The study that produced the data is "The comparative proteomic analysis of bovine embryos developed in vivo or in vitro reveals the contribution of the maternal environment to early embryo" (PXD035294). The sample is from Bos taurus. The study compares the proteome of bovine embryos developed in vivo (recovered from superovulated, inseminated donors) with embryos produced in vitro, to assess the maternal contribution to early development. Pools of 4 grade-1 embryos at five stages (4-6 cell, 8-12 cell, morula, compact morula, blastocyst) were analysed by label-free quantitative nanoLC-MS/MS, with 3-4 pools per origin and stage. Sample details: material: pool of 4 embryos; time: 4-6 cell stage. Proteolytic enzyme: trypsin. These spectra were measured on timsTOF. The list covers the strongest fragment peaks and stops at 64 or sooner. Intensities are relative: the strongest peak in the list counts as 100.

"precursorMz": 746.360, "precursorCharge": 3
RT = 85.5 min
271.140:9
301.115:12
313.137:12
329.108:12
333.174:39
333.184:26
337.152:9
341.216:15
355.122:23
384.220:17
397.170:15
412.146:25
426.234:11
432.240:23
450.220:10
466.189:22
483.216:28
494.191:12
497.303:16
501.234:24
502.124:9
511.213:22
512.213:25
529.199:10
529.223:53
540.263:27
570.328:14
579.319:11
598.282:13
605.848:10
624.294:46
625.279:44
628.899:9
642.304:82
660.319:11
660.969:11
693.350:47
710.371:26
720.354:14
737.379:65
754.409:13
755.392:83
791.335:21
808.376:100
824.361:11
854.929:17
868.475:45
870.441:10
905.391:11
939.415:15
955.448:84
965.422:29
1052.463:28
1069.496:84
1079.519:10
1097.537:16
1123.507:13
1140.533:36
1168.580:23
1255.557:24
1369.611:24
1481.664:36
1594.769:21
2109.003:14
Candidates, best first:
- EENGVLILNDANFDNFVADK: confident
Modifications: none | Backbone bonds with an ion: 13 of 19 | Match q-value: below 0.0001 | From protein: Protein disulfide-isomerase A4 (PDIA4, Q29RV1) | Location: 59-78 | Taxon: Bos taurus | Measured neutral mass: 2236.058 Da | Residues the ladder does not order: E1-V5, A18-K20
Peak identities:
271.140:9 internal-NGV
301.115:12 internal-ENG
313.137:12 n/a
329.108:12 n/a
333.174:39 y3+
333.184:26 n/a
337.152:9 n/a
341.216:15 internal-ILN
355.122:23 b3-H2O+
384.220:17 internal-NGVL
397.170:15 n/a
412.146:25 b4-H2O+
426.234:11 n/a
432.240:23 y4+
450.220:10 n/a
466.189:22 n/a
483.216:28 n/a
494.191:12 n/a
497.303:16 n/a
501.234:24 n/a
502.124:9 n/a
511.213:22 b5-H2O+
512.213:25 n/a
529.199:10 n/a
529.223:53 b5+
540.263:27 n/a
570.328:14 n/a
579.319:11 y5+
598.282:13 n/a
605.848:10 n/a
624.294:46 b6-H2O+
625.279:44 b6-NH3+
628.899:9 n/a
642.304:82 b6+
660.319:11 n/a
660.969:11 n/a
693.350:47 y6+
710.371:26 n/a
720.354:14 n/a
737.379:65 b7-H2O+
754.409:13 n/a
755.392:83 b7+
791.335:21 n/a
808.376:100 y7+
824.361:11 n/a
854.929:17 y15++
868.475:45 b8+
870.441:10 n/a
905.391:11 n/a
939.415:15 n/a
955.448:84 y8+
965.422:29 n/a
1052.463:28 y9-NH3+
1069.496:84 y9+
1079.519:10 b10-H2O+
1097.537:16 b10+
1123.507:13 y10-NH3+
1140.533:36 y10+
1168.580:23 b11+
1255.557:24 y11+
1369.611:24 y12+
1481.664:36 n/a
1594.769:21 n/a
2109.003:14 n/a